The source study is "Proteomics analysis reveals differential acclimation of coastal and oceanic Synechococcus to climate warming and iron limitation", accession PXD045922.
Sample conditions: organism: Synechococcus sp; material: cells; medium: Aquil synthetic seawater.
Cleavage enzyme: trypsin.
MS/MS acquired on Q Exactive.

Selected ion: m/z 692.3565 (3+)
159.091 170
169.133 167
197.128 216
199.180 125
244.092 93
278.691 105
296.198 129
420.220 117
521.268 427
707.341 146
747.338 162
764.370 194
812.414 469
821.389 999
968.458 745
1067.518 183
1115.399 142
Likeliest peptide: LIDQDQVPVVFGGWTSASR
Est. probability: 90%
Formula: C93H143N25O29 | Explained intensity: 95% | Backbone bonds with an ion: 8 of 18 | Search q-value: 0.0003 | Measured neutral mass: 2074.048 Da | Order taken from the database: L1-V7, P8-V9, S16-R19
Annotated peaks: {"420.220": "y4", "521.268": "y5", "707.341": "y6", "764.370": "y7", "821.389": "y8", "968.458": "y9", "1067.518": "y10", "812.414": "b7", "747.338": "y7-17", "199.180": "a2", "169.133": "internal-VP-28", "197.128": "internal-VP", "244.092": "internal-DQ", "296.198": "internal-VPV", "159.091": "W immonium"}